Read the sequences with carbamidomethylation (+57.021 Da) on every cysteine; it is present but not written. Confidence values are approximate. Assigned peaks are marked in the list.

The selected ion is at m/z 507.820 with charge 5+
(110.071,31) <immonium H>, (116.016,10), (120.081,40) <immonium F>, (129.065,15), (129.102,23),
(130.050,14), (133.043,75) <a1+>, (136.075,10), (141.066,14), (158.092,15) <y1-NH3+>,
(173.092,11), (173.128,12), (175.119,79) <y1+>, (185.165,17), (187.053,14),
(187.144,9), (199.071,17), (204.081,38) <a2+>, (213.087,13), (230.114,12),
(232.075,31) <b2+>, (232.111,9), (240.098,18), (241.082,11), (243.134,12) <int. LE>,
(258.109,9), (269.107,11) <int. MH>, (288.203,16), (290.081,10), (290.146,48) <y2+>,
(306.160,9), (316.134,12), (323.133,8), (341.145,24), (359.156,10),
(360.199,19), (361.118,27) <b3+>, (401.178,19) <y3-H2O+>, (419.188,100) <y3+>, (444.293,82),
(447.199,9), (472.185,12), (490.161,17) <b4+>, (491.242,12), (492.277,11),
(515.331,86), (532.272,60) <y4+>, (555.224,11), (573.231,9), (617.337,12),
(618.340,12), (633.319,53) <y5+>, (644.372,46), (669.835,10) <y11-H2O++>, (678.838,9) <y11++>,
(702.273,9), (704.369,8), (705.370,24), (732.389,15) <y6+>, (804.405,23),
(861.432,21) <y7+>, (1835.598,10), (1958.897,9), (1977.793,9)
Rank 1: CAEENCFMHHTEKEVTLEDR
Conf.: 99%
PTMs: only the fixed ones
Formula: C103H159N31O38S3
Backbone bonds with an ion: 11 of 19
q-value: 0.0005
Protein: Complement C3 (C3, Q2UVX4)
Location: 1511-1530
Neutral mass: 2534.064 Da
Stretches of unproven order: C1-A2, N5-H9, H10-K13
Looks chimeric with: EQTMTECEAGVLR, 3+, precursor 508.57. Ions: b2+ 258.109, y2+ 288.203, b3+ 359.156, y4+ 444.293, y5+ 515.331, y6+ 644.372, y7+ 804.405

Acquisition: Proteins were cut into peptides with trypsin. MS used: Q Exactive.